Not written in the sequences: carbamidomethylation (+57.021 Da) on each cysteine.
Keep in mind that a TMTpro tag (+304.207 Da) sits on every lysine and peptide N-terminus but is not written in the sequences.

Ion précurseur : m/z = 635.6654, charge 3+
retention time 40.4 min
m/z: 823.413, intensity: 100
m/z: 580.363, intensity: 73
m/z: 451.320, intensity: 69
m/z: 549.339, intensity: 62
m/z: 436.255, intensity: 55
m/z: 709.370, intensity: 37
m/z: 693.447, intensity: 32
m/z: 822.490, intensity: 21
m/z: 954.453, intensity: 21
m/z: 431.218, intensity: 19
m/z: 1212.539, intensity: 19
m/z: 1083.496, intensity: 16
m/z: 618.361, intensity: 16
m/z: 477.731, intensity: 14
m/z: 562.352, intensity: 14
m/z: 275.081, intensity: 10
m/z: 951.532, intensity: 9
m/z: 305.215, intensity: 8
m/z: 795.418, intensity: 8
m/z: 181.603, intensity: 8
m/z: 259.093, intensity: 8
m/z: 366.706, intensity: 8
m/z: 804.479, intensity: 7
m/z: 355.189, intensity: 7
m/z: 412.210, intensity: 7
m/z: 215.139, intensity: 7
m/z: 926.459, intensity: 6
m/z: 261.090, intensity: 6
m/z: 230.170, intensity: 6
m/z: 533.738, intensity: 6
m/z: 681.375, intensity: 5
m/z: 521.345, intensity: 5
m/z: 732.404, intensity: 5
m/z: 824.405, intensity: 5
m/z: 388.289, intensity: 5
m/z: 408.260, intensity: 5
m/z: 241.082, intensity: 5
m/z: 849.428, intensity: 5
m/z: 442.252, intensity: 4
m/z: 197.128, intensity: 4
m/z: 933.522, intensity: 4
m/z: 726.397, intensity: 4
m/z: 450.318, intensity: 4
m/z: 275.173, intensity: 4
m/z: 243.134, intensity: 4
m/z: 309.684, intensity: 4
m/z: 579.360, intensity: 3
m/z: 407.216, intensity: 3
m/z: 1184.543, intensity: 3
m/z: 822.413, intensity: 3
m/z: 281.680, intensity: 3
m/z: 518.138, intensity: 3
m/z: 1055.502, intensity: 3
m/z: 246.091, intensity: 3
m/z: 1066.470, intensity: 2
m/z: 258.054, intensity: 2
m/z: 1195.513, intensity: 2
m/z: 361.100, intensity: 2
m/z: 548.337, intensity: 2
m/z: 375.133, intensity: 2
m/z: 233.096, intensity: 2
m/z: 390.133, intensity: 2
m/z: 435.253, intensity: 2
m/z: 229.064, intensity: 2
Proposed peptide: MICNMEELEK
Estimated probability: 99%
PTMs: only the fixed ones
Formula: C68[13C]14H139N15[15N]4O25S3
Theoretical neutral mass: 1903.9703 Da
Mass error: +2.1 ppm
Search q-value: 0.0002
Source protein: Importin-9 (Ipo9, Q91YE6)
Residues: 221-230
Species: Mus musculus
Observed mass: 1903.974 Da
Stretches of unproven order: none
Assignments: {"215.139": "EL-CO internal", "233.096": "ME-CO internal", "241.082": "EE-H2O internal", "243.134": "EL internal", "246.091": "NM internal", "259.093": "EE internal", "261.090": "ME internal", "275.081": "CN internal", "281.680": "y2-H2O++", "305.215": "intact tag", "375.133": "NME internal", "390.133": "MEE internal", "408.260": "a1+", "436.255": "b1+", "451.320": "y1+", "521.345": "a2+", "549.339": "b2+", "562.352": "y2-H2O+", "580.363": "y2+", "681.375": "a3+", "693.447": "y3+", "709.370": "b3+", "795.418": "a4+", "804.479": "y4-H2O+", "822.490": "y4+", "823.413": "b4+", "926.459": "a5+", "933.522": "y5-H2O+", "951.532": "y5+", "954.453": "b5+", "1055.502": "a6+", "1066.470": "b6-NH3+", "1083.496": "b6+", "1184.543": "a7+", "1195.513": "b7-NH3+", "1212.539": "b7+"}

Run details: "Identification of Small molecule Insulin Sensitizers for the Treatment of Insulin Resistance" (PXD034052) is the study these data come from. The sample was sourced from Mus musculus. Reduction, alkylation, SP3 cleanup, trypsin/Lys-C digestion, TMTpro-16plex labelling, pooling, basic pH reverse-phase fractionation (24 fractions, 12 analysed), stage-tip desalting, LC-MS/MS on Orbitrap Eclipse. Sample conditions: multiplex: pooled TMTpro-16plex channels of mixed experimental conditions. Protease: trypsin. How were the spectra acquired? On Orbitrap Eclipse, using HCD.